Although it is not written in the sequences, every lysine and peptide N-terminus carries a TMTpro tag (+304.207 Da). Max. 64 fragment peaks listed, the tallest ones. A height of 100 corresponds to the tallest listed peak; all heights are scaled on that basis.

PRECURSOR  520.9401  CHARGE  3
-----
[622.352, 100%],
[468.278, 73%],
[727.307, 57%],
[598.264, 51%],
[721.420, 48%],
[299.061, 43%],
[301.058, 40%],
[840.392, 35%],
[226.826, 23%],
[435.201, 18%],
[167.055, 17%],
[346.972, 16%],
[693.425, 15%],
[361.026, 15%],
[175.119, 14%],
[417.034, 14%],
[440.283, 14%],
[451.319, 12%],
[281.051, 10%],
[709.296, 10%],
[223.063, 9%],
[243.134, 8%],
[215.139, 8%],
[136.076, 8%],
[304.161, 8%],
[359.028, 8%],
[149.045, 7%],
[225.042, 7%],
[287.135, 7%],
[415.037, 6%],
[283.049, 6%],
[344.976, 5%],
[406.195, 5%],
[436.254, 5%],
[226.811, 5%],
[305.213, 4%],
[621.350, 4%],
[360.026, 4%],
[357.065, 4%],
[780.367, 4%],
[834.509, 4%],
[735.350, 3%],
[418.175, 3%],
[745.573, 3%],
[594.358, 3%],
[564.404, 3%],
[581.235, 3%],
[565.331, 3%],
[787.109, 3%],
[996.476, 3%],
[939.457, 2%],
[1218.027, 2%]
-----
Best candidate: YPGVLEYMER, 0.99
PTMs: only the fixed ones
Theoretical neutral mass: 1559.7979 Da
Error: +0.4 ppm
Bonds covered: 9 of 9
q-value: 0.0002
Observed mass: 1559.798 Da
Annotation:
imm(Y): 136.076
y1: 175.119
int LE-CO: 215.139
int LE: 243.134
y2-NH3: 287.135
y2: 304.161
cleaved tag: 305.213
int LEY: 406.195
y3-NH3: 418.175
y3: 435.201
a1: 440.283
b1: 468.278
b2: 565.331
y4-NH3: 581.235
a3: 594.358
y4: 598.264
b3: 622.352
a4: 693.425
y5-H2O: 709.296
b4: 721.420
y5: 727.307
b5: 834.509
y6: 840.392
y7: 939.457
y8: 996.476

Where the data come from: Digestion of the proteins employed trypsin. Instrument = Orbitrap Fusion Lumos.